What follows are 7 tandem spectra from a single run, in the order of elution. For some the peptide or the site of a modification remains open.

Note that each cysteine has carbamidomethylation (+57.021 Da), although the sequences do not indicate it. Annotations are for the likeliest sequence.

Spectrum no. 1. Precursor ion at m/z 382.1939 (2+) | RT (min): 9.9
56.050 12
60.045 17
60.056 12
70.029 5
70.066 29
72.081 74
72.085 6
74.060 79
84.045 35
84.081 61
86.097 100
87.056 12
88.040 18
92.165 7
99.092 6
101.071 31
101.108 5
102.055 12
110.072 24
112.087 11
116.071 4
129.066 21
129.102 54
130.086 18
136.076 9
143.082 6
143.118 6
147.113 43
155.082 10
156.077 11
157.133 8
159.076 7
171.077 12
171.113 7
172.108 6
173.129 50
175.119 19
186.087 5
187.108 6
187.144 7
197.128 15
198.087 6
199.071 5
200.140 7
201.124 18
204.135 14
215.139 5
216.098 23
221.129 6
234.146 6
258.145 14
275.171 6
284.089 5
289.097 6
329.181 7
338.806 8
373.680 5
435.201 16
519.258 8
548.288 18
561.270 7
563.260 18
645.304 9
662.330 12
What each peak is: no assignments
Call: not identified

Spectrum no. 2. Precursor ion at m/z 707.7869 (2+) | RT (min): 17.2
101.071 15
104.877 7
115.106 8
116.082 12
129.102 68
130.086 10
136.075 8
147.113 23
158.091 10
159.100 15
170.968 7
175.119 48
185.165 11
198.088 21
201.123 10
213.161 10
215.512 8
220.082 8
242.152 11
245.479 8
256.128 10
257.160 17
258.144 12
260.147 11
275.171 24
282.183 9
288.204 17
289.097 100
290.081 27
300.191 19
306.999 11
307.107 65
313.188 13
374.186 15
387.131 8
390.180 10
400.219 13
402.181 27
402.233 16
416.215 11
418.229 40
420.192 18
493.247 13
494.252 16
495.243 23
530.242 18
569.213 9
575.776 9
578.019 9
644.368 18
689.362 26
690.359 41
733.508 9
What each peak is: no assignments
Call: unidentified

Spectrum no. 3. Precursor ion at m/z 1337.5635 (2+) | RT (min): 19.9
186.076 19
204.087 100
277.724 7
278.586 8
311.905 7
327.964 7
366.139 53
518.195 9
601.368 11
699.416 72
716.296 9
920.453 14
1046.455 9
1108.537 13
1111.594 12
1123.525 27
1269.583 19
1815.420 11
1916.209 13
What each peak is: no assignments
Call: no peptide assigned

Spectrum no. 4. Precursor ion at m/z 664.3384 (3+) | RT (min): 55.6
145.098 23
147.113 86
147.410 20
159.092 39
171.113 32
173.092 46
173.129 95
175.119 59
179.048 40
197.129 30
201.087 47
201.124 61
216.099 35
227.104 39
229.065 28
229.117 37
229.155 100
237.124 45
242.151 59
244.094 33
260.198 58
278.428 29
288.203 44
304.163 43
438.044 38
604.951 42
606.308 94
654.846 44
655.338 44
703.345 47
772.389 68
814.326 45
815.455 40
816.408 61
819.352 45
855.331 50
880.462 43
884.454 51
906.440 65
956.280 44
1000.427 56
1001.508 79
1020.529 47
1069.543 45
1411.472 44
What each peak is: no assignments
Call: none found

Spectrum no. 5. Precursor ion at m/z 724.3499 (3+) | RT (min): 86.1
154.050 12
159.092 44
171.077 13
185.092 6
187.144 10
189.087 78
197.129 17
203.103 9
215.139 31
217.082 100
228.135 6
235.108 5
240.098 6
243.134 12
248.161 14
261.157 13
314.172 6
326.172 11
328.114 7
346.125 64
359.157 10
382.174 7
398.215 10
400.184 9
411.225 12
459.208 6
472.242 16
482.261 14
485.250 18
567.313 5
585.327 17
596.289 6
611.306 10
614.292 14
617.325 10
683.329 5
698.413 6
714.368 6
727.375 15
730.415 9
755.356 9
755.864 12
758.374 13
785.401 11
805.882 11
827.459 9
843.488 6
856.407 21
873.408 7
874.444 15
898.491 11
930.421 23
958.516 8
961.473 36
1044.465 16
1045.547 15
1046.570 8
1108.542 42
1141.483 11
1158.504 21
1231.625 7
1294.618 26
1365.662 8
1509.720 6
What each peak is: no assignments
Call: no confident match
Part of the spectrum fits: ITEQLIEAINNGDFEAYTK/3 at m/z 723.70, with b2 215.14, y2 248.16, y3 411.23, b4 472.24, y4 482.26, b5 585.33, y5 611.31, b6 698.41, y6 758.37, b8 898.49, y8 930.42, y9 1044.47, y10 1158.50

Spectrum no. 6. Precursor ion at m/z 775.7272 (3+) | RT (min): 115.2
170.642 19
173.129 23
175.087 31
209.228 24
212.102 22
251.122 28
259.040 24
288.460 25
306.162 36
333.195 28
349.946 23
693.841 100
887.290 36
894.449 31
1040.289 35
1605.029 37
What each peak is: no assignments
Call: no reliable match

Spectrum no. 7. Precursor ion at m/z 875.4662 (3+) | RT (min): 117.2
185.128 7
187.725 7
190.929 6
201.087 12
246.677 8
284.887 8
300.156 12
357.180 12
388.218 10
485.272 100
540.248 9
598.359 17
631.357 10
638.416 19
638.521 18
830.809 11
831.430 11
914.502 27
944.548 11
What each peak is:
- y4, 388.22
- y5, 485.27
- y6, 598.36
- b2, 201.09
- b3, 300.16
Call: AEVLDDGLPEDVLFGNLDLLPPSGK selected as M+1, long shot / LADGKNIGACSLYKTPTFLALSQR, long shot
More than one sequence is compatible with the scan.

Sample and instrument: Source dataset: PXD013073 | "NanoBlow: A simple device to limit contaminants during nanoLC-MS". Organism of origin: Mus musculus. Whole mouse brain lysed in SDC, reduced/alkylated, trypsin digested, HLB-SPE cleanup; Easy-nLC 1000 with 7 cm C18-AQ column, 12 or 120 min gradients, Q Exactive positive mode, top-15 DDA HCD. The sample: material: brain tryptic digest; dose: 100 ng peptide injected. The proteins underwent trypsin digestion. Instrument: Q Exactive; fragmentation: HCD.